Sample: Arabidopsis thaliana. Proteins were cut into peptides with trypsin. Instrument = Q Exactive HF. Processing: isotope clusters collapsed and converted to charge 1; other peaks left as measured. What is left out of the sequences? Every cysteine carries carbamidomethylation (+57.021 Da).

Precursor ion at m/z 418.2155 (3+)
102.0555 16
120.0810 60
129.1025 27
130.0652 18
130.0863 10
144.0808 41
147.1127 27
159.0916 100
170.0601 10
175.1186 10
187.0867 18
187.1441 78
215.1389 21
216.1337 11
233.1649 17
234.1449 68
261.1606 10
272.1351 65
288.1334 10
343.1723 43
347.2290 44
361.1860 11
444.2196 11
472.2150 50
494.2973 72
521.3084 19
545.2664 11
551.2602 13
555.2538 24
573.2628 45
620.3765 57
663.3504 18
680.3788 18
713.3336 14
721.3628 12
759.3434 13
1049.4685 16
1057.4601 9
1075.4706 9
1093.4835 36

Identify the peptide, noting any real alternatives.
RDAETWFLSK
How sure: 99%
Other candidates: none close

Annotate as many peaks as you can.
m/z 159.0916: imm. W
m/z 494.2973: y4
m/z 234.1449: y2
m/z 272.1351: b2
m/z 120.0810: imm. F
m/z 472.2150: b4
m/z 573.2628: b5
m/z 347.2290: y3
m/z 343.1723: b3
m/z 129.1025: y1-H2O
m/z 147.1127: y1
m/z 555.2538: b5-H2O
m/z 680.3788: y5
m/z 663.3504: y5-NH3
m/z 233.1649: int(FL-CO)
m/z 102.0555: imm. E
m/z 759.3434: b6
m/z 216.1337: y2-H2O
m/z 545.2664: a5
m/z 444.2196: a4
m/z 130.0863: y1-NH3
m/z 261.1606: int(FL)
m/z 288.1334: int(TW)

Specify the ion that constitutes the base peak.
Ion: imm. W. m/z: 159.0916. Corresponds to the immonium ion of tryptophan.

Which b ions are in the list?
b2, b3, b4, b5 and b6.